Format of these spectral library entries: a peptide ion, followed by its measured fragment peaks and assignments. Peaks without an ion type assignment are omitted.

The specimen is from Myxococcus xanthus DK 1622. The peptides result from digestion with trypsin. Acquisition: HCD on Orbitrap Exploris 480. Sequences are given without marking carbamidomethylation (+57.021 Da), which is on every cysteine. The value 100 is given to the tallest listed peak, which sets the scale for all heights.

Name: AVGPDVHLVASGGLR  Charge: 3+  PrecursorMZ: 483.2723
270.1080	12	int. GPD
455.2678	21	y(9)(2+)
489.2809	11	y(5)
504.8025	12	y(10)(2+)
560.3150	27	y(6)
562.3149	16	y(11)(2+)
610.8397	12	y(12)(2+)
639.3510	100	y(13)(2+)
659.3839	39	y(7)
772.4671	32	y(8)
909.5242	22	y(9)
Conf.: confident, 99%

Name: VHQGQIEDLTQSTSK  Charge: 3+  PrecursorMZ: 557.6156
267.1280	5	b(5)-17(2+)
275.6399	12	b(5)(2+)
314.1464	6	int. QGQ
326.1685	7	y(6)(2+)
332.1834	5	b(6)(2+)
335.1924	10	y(3)
358.1614	6	int. IED
365.1929	12	b(3)
382.7073	5	y(7)(2+)
422.2233	30	y(4)
451.2043	5	int. HQGQ
454.2173	12	b(8)(2+)
522.2790	6	a(5)
550.2758	100	b(5)
633.3207	5	y(6)-18
646.3311	6	b(6)-17
651.3305	79	y(6)
663.3572	40	b(6)
764.4136	22	y(7)
792.3997	9	b(7)
861.4345	9	y(8)-18
879.4412	62	y(8)
907.4257	39	b(8)
990.4722	13	y(9)-18
1008.4841	25	y(9)
1020.5138	7	b(9)
Conf.: confident, 99%

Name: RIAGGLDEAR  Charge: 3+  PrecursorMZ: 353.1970
270.1929	4	b(2)
341.2309	5	b(3)
357.1868	7	y(3)-18
375.1993	26	y(3)
398.2504	13	b(4)
427.2778	21	a(5)
438.2454	2	b(5)-17
455.2732	100	b(5)
472.2113	7	y(4)-18
473.2025	3	y(4)-17
490.2260	66	y(4)
540.3625	14	a(6)
568.3590	11	b(6)
683.3799	4	b(7)
Conf.: confident, 99%